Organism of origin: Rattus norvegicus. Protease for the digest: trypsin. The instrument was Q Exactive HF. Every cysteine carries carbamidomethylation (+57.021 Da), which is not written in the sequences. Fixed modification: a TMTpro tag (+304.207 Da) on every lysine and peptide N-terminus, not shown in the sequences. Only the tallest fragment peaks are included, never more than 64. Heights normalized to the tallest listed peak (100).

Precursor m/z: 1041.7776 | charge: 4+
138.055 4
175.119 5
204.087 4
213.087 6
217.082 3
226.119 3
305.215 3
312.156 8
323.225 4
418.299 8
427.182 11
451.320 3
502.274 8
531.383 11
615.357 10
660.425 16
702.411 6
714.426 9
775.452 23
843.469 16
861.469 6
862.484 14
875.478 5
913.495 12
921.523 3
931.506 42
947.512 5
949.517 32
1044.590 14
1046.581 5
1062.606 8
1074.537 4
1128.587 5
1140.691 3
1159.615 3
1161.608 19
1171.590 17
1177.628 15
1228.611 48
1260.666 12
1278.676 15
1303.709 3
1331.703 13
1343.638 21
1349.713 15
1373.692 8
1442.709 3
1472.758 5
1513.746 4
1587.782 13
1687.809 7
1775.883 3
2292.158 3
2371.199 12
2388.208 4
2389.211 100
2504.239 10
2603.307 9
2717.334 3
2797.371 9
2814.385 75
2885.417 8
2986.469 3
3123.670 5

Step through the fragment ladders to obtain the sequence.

A precursor at m/z 1041.7776 with charge 4+ means a neutral mass of 4163.081 Da.

With water plus a proton (19.018) as the starting point, the y ladder from the C-terminus reads:
y1 175.119: +156.101 = R
y(n) 502.274: +327.155 = an open gap
y(n) 615.357: +113.083 = L/I
y(n) 714.426: +99.069 = V
y(n) 843.469: +129.043 = E
y(n) 1074.537: +231.068 = a gap (could be A + C(+57.02), in either order)
y(n) 1171.590: +97.053 = P
y(n) 1228.611: +57.021 = G
y(n) 1343.638: +115.027 = D
y(n) 1442.709: +99.071 = V
y(n) 1513.746: +71.037 = A
y(n) 1687.809: +174.063 = a gap consistent with S + S
y(n) 2292.158: +604.349 = an open gap
y(n) 2389.211: +97.053 = P
y(n) 2504.239: +115.028 = D
y(n) 2603.307: +99.068 = V
Difference between MH+ and the last y ion: 1560.78 = an open gap

b ladder, read from the N-terminal end, beginning with a proton (1.007):
b1 418.299: +417.292 = L/I with the terminal +304.21
b2 531.383: +113.084 = L/I
b3 660.425: +129.042 = E
b4 775.452: +115.027 = D
b5 862.484: +87.032 = S
b6 949.517: +87.033 = S
b7 1062.606: +113.089 = L/I
b8 1177.628: +115.022 = D
b9 1278.676: +101.048 = T
b10 1349.713: +71.037 = A
b(n) 1775.883: +426.170 = an open gap

From b 1349.713, y 2603.307 and the neutral mass: 212.08 = a gap (could be D + P, in either order)

Reading, N- to C-terminus: LLEDSSLDTA[212.08]VDP[604.349][174.063]AVDGP[231.068]EVL[327.155]R (unresolved stretches are given as masses). Leu and Ile weigh the same, so both are written L.

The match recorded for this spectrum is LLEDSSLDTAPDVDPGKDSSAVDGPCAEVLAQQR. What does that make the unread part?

212.08 Da is PD, whose residues add up to 212.080.
604.349 Da is GK[+304.2071]D, whose residues add up to 604.351.
174.063 Da is SS, whose residues add up to 174.064.
231.068 Da is C[+57.0215]A, whose residues add up to 231.068.
327.155 Da is AQQ, whose residues add up to 327.154.
Total: 4163.083 Da calculated, 4163.081 Da from the precursor.

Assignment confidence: 0.99
Matched peaks: 175.119 [y1] | 502.274 [y4] | 615.357 [y5] | 714.426 [y6] | 843.469 [y7] | 1074.537 [y9] | 1171.590 [y10] | 1228.611 [y11] | 1343.638 [y12] | 1442.709 [y13] | 1513.746 [y14] | 1687.809 [y16] | 2292.158 [y19] | 2389.211 [y20] | 2504.239 [y21] | 2603.307 [y22] | 418.299 [b1] | 531.383 [b2] | 660.425 [b3] | 775.452 [b4] | 862.484 [b5] | 949.517 [b6] | 1062.606 [b7] | 1177.628 [b8] | 1278.676 [b9] | 1349.713 [b10] | 1775.883 [b14] | 2371.199 [y20-H2O] | 2797.371 [y24-H2O] | 931.506 [b6-H2O] | 1044.590 [b7-H2O] | 1159.615 [b8-H2O] | 1260.666 [b9-H2O] | 1331.703 [b10-H2O] | 921.523 [a6] | 213.087 [PD internal] | 217.082 [DT internal] | 312.156 [PDV internal] | 427.182 [PDVD internal] | 702.411 [DPGK internal] | 305.215 [cleaved tag]